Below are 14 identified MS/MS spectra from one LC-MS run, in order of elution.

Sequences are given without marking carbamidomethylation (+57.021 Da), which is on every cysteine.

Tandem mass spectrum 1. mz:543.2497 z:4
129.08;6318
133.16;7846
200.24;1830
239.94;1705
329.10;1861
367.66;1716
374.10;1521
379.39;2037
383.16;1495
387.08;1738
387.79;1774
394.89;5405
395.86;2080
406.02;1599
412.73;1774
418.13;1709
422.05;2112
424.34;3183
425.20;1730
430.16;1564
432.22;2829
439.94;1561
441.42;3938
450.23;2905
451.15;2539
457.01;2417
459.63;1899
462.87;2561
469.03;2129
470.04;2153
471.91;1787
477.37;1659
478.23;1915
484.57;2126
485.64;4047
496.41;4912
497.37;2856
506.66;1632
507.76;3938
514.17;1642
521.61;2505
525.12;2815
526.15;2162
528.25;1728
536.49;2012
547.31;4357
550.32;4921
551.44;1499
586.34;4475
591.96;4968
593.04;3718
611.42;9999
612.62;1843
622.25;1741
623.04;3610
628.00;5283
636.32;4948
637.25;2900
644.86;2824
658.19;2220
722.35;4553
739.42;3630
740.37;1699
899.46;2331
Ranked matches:
1. AKEQEKAGQETACQDTM[Oxidation]TK (confidence 0.99)
Chemical formula: C85H144N26O36S2
Neutral mass: 2168.970 Da
Ions assigned:
y1-H2O+ 129.08
b2+ 200.24
b3+ 329.10
b8++ 422.05
y4-H2O+ or b13+++ 478.23
b9++ or y8++ 485.64
y4+ 496.41
y9++ 536.49
b10++ 550.32
b5+ 586.34
y5+ 611.42
b12++ 636.32
y6+ 739.42
y6+ M+1 740.37
y7+ 899.46

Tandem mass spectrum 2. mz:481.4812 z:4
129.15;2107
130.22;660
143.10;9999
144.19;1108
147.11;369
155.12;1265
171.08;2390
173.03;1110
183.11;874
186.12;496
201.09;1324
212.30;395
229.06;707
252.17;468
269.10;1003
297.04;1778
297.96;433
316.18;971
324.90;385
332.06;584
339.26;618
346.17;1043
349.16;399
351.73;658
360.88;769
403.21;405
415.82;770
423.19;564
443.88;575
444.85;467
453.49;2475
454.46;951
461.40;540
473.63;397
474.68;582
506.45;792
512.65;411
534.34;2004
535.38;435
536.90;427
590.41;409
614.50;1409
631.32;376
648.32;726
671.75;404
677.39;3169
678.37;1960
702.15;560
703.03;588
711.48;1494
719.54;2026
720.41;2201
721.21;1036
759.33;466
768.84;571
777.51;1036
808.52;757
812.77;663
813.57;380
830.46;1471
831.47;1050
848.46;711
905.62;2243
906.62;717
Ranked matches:
1. AVEANPNHGQPMSEDAKK (confidence 0.99)
Chemical formula: C79H127N25O29S
Neutral mass: 1921.896 Da
Ions assigned:
y1-H2O+ 129.15
a2+ 143.10
y1+ 147.11
b2+ 171.08
y3+ 346.17
y8++ 453.49
y4+ 461.40
y5+ 590.41
y11++ 614.50
y6+ 677.39
y7+ 808.52
y8+ 905.62
y8+ M+1 906.62

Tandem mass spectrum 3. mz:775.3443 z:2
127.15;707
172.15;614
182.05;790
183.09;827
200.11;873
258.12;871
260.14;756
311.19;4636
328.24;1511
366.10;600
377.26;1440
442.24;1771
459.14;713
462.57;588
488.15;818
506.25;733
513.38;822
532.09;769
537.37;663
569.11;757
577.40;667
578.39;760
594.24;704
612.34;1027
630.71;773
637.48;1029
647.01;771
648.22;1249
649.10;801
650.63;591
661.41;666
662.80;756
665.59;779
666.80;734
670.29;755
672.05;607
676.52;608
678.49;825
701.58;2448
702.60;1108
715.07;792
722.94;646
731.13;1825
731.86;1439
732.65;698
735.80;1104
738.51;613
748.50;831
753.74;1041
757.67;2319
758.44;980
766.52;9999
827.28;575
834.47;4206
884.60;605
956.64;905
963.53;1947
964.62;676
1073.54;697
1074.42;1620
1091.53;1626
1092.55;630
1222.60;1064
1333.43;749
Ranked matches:
1. QAQMQEGEAAETEK (confidence 0.99)
Chemical formula: C61H100N18O27S
Neutral mass: 1548.674 Da
Ions assigned:
a2+ 172.15
b2-H2O+ 182.05
b2-NH3+ 183.09
b2+ 200.11
y2-H2O+ 258.12
b3-NH3+ 311.19
b3+ 328.24
y3+ 377.26
b4-NH3+ 442.24
b4+ 459.14
y4+ 506.25
y10-H2O++ 537.37
y5+ 577.40
precursor-H2O++ 766.52
y8+ 834.47
y9+ 963.53
y9+ M+1 964.62
y10-H2O+ 1073.54
y10-NH3+ 1074.42
y10+ 1091.53
y10+ M+1 1092.55
y11+ 1222.60

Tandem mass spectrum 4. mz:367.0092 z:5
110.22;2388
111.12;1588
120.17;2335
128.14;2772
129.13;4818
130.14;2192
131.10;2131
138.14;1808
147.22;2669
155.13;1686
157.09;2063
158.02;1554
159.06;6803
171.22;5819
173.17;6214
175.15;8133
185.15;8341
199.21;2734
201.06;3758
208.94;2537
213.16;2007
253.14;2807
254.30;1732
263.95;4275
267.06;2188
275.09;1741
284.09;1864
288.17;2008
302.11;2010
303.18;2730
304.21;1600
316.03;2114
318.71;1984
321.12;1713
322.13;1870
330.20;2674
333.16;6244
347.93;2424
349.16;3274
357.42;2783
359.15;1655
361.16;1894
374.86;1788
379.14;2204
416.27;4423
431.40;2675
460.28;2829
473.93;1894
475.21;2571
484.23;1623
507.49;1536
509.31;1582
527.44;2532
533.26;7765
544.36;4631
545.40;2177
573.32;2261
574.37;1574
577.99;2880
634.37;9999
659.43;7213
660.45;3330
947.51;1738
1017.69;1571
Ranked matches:
1. LVVLDHHASSIDQLKR (confidence 0.99)
Chemical formula: C80H135N25O24
Neutral mass: 1830.010 Da
Ions assigned:
y1-H2O+ 157.09
y1+ 175.15
a2+ 185.15
b2+ 213.16
y2+ 303.18
y5++ or b6-H2O++ 330.20
y3+ 416.27
y8++ 473.93
y9++ 509.31
y4+ 544.36
y4+ M+1 545.40
y10++ or b11-H2O++ 577.99
y5+ 659.43
y5+ M+1 660.45
y9+ 1017.69

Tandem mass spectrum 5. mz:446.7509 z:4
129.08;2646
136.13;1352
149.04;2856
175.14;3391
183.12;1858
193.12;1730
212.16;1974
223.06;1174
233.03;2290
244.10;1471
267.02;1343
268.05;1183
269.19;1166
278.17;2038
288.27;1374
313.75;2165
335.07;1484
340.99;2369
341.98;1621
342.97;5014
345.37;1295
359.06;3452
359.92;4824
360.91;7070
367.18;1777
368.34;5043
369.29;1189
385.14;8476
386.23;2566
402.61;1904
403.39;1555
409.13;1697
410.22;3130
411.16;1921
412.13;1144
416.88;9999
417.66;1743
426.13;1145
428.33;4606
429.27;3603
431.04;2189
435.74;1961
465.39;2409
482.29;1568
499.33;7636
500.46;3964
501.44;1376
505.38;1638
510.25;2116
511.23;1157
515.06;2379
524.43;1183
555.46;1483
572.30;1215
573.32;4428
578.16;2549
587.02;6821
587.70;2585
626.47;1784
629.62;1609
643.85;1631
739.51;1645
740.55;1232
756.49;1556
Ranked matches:
1. RGETKYPPVSGINPLR (confidence 0.99)
Chemical formula: C79H130N24O23
Neutral mass: 1782.974 Da
Ions assigned:
a1+ 129.08
imm(Y) 136.13
y1+ 175.14
y2+ 288.27
b3+ 342.97
b6++ 368.34
y3+ 385.14
y3+ M+1 386.23
b7++ 416.88
b4-H2O+ 426.13
y8++ 428.33
b8++ 465.39
y4+ 499.33
b9++ 515.06
b5+ 572.30
b11++ 587.02
y7+ 756.49

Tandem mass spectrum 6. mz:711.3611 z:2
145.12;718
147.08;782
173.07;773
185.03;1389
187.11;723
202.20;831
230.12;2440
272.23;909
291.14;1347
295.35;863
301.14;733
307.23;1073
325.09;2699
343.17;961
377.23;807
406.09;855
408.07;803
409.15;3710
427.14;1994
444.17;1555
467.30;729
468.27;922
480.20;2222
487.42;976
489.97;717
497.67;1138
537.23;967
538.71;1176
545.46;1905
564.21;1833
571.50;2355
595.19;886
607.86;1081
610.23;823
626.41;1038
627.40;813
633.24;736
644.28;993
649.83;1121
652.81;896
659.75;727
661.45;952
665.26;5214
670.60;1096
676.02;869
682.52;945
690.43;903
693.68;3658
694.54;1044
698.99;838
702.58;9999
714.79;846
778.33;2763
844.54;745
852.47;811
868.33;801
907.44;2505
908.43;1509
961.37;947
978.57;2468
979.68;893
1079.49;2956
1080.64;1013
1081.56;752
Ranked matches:
1. QTLTAEITSADGSK (confidence 0.99)
Chemical formula: C58H100N16O25
Neutral mass: 1420.708 Da
Ions assigned:
y1+ 147.08
b2+ 230.12
y3+ 291.14
b3-H2O+ 325.09
b3+ 343.17
y4+ 406.09
b4-NH3+ 427.14
b4+ 444.17
y10++ 489.97
y6+ 564.21
b6+ 644.28
y7+ 665.26
precursor-H2O++ 702.58
y8+ 778.33
y9+ 907.44
y9+ M+1 908.43
y10+ 978.57
y10+ M+1 979.68
y11+ 1079.49
y11+ M+1 1080.64

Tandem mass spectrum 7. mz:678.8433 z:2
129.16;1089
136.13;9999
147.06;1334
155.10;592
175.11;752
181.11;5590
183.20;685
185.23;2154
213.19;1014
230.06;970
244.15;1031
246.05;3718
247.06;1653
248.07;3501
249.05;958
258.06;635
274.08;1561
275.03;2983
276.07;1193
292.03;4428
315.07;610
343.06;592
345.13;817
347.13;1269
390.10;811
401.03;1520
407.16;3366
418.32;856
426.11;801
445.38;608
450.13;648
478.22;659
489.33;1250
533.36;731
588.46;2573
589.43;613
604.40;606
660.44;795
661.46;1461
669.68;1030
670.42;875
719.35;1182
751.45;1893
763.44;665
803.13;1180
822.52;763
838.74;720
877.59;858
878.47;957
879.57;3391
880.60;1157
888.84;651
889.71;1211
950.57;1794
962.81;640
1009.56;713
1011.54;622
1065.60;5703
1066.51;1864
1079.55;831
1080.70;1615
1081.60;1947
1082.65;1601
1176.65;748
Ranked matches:
1. YQDAGAYVAAVTK (confidence 0.99)
Chemical formula: C61H93N15O20
Neutral mass: 1355.672 Da
Ions assigned:
y1-H2O+ 129.16
y1+ 147.06
y2+ 248.07
b2-H2O+ 274.08
b2-NH3+ 275.03
b2+ 292.03
y3+ 347.13
b3-NH3+ 390.10
b3+ 407.16
y4+ 418.32
a4+ 450.13
b4+ 478.22
y5+ 489.33
y11++ 533.36
y6+ 588.46
y6+ M+1 589.43
precursor-H2O++ 669.68
y7+ 751.45
y8+ 822.52
y9+ 879.57
y9+ M+1 880.60
y10+ 950.57
y11+ 1065.60
y11+ M+1 1066.51
a11+ 1081.60
y12-NH3+ 1176.65

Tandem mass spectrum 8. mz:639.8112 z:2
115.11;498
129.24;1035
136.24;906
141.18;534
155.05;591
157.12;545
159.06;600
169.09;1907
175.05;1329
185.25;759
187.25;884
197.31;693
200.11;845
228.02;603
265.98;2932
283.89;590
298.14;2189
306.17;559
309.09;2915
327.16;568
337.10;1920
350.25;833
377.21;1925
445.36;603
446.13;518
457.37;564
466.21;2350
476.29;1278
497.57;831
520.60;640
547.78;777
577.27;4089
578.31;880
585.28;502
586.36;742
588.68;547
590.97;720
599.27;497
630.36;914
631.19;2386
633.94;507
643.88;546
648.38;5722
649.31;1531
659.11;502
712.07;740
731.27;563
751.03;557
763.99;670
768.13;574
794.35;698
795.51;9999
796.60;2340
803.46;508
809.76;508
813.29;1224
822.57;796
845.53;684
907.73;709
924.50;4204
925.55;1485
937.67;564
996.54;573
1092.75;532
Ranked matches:
1. EGPAEFATVAMR (confidence 0.99)
Chemical formula: C55H87N15O18S
Neutral mass: 1277.608 Da
Ions assigned:
y1-H2O+ 157.12
a2+ 159.06
b2-H2O+ 169.09
y1+ 175.05
b2+ 187.25
b3-H2O+ 265.98
y2+ 306.17
a4+ 327.16
b4-H2O+ 337.10
y3+ 377.21
b5-H2O+ 466.21
y4+ 476.29
y5+ 577.27
y5+ M+1 578.31
y6-H2O+ 630.36
y6+ 648.38
y6+ M+1 649.31
y7+ 795.51
y7+ M+1 796.60
b8+ 803.46
y8+ 924.50
y8+ M+1 925.55
y10+ 1092.75

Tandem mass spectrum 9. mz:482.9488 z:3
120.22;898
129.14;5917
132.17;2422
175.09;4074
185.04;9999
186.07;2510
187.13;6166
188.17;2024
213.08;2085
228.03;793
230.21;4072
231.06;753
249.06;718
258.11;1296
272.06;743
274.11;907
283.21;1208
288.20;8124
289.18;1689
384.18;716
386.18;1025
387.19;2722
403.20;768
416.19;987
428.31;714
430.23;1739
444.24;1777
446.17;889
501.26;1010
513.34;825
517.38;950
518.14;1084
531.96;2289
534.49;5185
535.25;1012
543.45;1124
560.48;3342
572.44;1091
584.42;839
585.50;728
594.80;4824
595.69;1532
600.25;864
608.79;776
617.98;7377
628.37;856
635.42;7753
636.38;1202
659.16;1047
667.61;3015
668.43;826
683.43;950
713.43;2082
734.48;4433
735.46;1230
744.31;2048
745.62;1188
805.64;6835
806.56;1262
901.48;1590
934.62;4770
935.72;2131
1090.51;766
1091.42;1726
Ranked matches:
1. IVDGKEAVTFLVR (confidence 0.99)
Chemical formula: C66H111N17O19
Neutral mass: 1445.825 Da
Ions assigned:
imm(F) 120.22
y1+ 175.09
a2+ 185.04
b2+ 213.08
y2+ 274.11
y3+ 387.19
y7++ 403.20
b5+ 513.34
y4-NH3+ 517.38
y9++ 531.96
y4+ 534.49
y10++ 560.48
y11-H2O++ 608.79
y11++ 617.98
y5+ 635.42
y5+ M+1 636.38
y12++ 667.61
b7+ 713.43
y6+ 734.48
y6+ M+1 735.46
y7+ 805.64
y7+ M+1 806.56
y8+ 934.62
y8+ M+1 935.72

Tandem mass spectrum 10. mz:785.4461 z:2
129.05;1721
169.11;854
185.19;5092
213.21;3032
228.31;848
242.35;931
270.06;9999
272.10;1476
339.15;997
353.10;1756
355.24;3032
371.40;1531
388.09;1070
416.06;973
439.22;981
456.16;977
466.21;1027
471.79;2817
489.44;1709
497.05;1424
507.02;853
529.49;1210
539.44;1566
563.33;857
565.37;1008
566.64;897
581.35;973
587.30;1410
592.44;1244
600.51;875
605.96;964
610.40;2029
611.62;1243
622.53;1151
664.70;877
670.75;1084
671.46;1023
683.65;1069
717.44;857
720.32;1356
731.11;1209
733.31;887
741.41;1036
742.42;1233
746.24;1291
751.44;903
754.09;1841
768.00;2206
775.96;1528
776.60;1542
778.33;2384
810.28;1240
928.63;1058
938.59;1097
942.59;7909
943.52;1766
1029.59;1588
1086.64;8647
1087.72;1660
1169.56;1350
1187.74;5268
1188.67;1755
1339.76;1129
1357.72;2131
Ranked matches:
1. IVGLTGSPEQVAATVK (confidence 0.90)
Chemical formula: C69H120N18O23
Neutral mass: 1568.878 Da
Ions assigned:
a2+ 185.19
b2+ 213.21
y2-H2O+ 228.31
a3+ 242.35
b3+ 270.06
a4+ 355.24
y9++ 471.79
y5+ 489.44
a7+ 600.51
b7-H2O+ 610.40
precursor-H2O++ 776.60
y9+ 942.59
y9+ M+1 943.52
y10+ 1029.59
y11+ 1086.64
y11+ M+1 1087.72
y12+ 1187.74
y12+ M+1 1188.67
y14-H2O+ 1339.76
y14+ 1357.72

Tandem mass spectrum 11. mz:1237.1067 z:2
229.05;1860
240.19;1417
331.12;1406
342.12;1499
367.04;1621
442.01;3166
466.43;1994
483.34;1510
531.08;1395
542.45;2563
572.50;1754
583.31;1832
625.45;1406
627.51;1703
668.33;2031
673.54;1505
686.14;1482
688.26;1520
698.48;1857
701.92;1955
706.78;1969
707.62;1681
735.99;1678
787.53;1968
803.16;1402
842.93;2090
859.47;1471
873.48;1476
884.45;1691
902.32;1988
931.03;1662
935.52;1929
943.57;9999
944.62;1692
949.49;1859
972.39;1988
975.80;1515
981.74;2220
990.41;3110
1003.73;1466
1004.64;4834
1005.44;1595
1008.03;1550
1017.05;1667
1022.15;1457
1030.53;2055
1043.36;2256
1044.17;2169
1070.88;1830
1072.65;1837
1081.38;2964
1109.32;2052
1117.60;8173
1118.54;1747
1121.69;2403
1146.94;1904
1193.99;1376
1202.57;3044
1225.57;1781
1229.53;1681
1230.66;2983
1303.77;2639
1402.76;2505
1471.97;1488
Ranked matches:
1. EGDEVSAGQVVATISSPETEAQLR (confidence 0.90)
Chemical formula: C102H169N29O42
Neutral mass: 2472.199 Da
Ions assigned:
b7+ 688.26
y13++ 701.92
b9+ 873.48
y8+ 943.57
y8+ M+1 944.62
b10+ 972.39
y20++ 1022.15
y9+ 1030.53
y10+ 1117.60
y10+ M+1 1118.54
b13-H2O+ 1225.57
y11+ 1230.66
y13+ 1402.76

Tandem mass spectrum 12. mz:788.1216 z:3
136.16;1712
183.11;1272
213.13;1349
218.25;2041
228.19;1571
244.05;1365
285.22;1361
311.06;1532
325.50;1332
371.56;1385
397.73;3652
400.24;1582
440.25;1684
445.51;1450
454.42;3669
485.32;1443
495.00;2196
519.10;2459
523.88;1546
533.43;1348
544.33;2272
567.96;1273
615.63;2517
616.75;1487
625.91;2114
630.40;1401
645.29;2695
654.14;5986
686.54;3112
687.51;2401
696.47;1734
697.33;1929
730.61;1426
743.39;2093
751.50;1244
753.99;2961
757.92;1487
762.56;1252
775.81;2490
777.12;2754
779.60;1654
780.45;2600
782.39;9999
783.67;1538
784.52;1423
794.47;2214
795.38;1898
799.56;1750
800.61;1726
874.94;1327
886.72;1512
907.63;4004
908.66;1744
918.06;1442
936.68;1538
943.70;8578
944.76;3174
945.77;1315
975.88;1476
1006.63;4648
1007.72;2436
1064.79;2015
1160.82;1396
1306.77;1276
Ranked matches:
1. QAERPLVIVGEGGLGSLAAAAALAK (confidence 0.99)
Chemical formula: C104H180N30O32
Neutral mass: 2361.343 Da
Ions assigned:
b2-NH3+ 183.11
y2+ 218.25
b7++ 397.73
b8++ 454.42
b4+ 485.32
y6+ 544.33
y7+ 615.63
b13++ 654.14
y8+ 686.54
b7+ 794.47
y9+ 799.56
b18++ 874.94
y10+ 886.72
b8+ 907.63
b8+ M+1 908.66
b20-H2O++ 936.68
y11+ 943.70
y11+ M+1 944.76
b9+ 1006.63
b9+ M+1 1007.72
b13+ 1306.77

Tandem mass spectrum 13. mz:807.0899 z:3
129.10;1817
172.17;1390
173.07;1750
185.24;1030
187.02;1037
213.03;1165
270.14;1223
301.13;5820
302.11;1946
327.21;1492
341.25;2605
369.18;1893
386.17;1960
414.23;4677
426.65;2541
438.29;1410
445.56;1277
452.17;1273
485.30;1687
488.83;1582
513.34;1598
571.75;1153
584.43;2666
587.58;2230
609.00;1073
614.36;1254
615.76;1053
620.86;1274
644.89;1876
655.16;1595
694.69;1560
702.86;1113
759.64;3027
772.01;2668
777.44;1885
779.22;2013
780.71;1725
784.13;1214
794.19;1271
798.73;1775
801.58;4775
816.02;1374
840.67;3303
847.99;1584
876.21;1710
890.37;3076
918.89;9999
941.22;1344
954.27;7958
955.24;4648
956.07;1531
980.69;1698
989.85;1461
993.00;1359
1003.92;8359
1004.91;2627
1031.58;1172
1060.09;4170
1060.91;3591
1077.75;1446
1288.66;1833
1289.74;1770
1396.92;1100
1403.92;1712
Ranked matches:
1. DGQIVAGVIYDPAKDELFIAER (confidence 0.99)
Chemical formula: C109H171N27O35
Neutral mass: 2418.248 Da
Ions assigned:
b2+ 173.07
b3+ 301.13
b4+ 414.23
a5+ 485.30
b5+ 513.34
b6+ 584.43
y11++ 644.89
b15++ 772.01
y13++ 784.13
y14++ 840.67
y15++ 890.37
y16++ 918.89
y17++ 954.27
y18++ 1003.92
y19++ 1060.09
y11+ 1288.66
y11+ M+1 1289.74
y12+ 1403.92

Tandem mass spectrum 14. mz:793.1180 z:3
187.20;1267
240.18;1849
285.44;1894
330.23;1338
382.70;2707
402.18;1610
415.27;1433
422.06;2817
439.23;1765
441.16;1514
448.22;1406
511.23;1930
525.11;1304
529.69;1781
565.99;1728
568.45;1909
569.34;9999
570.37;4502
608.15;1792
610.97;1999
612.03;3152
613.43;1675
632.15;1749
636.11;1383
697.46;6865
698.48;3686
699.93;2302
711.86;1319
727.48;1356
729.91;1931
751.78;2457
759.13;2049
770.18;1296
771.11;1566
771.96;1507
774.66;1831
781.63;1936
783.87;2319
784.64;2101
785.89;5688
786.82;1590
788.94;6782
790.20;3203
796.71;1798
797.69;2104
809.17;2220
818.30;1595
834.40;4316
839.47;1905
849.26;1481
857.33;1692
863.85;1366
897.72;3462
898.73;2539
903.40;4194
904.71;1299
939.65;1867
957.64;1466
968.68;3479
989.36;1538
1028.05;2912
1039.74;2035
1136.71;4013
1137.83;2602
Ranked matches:
1. ELTIASELVVGEPAATVQPILAR (confidence 0.90)
Chemical formula: C106H181N27O34
Neutral mass: 2376.332 Da
Ions assigned:
y5++ 285.44
b4-H2O+ 439.23
y5+ 569.34
y5+ M+1 570.37
y6+ 697.46
y6+ M+1 698.48
y7+ 796.71
b8-H2O+ 839.47
b8+ 857.33
y8+ 897.72
y8+ M+1 898.73
y9+ 968.68
y10+ 1039.74
y11+ 1136.71
y11+ M+1 1137.83

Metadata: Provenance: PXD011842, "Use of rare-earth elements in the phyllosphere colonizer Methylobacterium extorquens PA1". Organism: Methylorubrum extorquens PA1. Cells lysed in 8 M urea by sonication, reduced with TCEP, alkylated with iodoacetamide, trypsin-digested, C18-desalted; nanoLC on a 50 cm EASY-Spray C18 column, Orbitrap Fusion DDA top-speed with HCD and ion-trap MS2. Experimental condition: strain: PA1; material: bacterial cells; setting: in planta (Arabidopsis thaliana phyllosphere). Peptides were produced with trypsin as the protease. Fragment spectra were generated by HCD and measured on Orbitrap Fusion. The fragment scans are low resolution (about ±0.5 m/z).